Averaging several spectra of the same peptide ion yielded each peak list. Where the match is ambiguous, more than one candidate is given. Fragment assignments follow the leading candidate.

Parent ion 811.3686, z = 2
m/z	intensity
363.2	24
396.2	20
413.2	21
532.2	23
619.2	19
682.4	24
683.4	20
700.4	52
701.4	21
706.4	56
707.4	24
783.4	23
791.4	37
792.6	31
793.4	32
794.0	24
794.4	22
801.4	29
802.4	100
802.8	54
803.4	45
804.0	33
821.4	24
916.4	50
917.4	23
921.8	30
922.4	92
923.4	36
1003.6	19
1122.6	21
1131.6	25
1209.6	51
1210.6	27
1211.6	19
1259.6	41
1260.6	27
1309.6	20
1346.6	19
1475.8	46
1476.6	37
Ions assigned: y3 (363.2); y5 (619.2); y6 (706.4); y7 (821.4); y8 (922.4); y10 (1122.6); y11 (1209.6); b5 (413.2); b8 (700.4); b9 (801.4); b10 (916.4); b11 (1003.6); b12 (1131.6); b13 (1259.6); b14 (1346.6); b15 (1475.8); b5-NH3 (396.2); b8-H2O (682.4); b9-H2O (783.4); prec-H2O^2+ (802.4); b8 isotope (701.4); y6 isotope (707.4); b10 isotope (917.4); y8 isotope (923.4); y11 isotope (1210.6); b13 isotope (1260.6)
ID: GQGAVSSITDSQQSEQ (confident, 99%)
PTMs: none
Elemental formula: C63H104N20O30

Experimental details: Species: Danio rerio. Spectra were acquired by CID fragmentation. Fragments were measured at unit resolution, so match them within 0.5 m/z.